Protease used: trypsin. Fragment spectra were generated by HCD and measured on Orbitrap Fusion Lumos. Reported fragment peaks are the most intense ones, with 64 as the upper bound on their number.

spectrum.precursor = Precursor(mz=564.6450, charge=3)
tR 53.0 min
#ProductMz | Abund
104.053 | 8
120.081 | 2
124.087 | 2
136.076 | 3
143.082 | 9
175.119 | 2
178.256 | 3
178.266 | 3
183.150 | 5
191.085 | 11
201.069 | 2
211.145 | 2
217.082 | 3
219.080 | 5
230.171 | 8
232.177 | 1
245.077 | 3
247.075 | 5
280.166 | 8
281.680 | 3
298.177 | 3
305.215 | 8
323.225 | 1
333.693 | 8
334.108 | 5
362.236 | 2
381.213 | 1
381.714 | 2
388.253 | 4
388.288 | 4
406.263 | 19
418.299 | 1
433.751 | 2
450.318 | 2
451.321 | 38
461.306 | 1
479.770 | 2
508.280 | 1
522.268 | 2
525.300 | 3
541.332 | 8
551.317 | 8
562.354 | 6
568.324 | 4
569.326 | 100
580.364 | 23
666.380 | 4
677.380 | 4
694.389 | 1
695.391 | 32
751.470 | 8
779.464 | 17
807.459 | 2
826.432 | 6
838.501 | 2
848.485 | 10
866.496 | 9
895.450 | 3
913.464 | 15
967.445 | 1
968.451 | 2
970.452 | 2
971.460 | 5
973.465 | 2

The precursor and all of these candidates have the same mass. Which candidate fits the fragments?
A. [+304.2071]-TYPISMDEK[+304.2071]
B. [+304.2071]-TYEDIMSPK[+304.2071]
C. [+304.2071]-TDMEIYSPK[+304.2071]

A
Matching b and y ions: 10 for A, 3 for B and 2 for C.

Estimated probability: 99%
Peak identities: b2 = 569.33, y1 = 451.32, y3 = 695.39, y2 = 580.36, b1 = 406.26, b4 = 779.46, y5 = 913.46, internal SM-CO = 191.09, b5-H2O = 848.49, b5 = 866.50, b2-H2O = 551.32, a4 = 751.47, imm. M = 104.05, internal PIS-H2O = 280.17, intact tag = 305.22, a2 = 541.33, y2-H2O = 562.35, y4 = 826.43, internal SM = 219.08, internal SMD = 334.11, internal PI-CO = 183.15, internal MD = 247.08, b3 = 666.38, y3-H2O = 677.38, internal DE-CO = 217.08, internal PIS = 298.18, internal DE = 245.08, imm. Y = 136.08, y2-H2O++ = 281.68, y5-H2O = 895.45, internal PI = 211.15, a5 = 838.50, internal SM-H2O = 201.07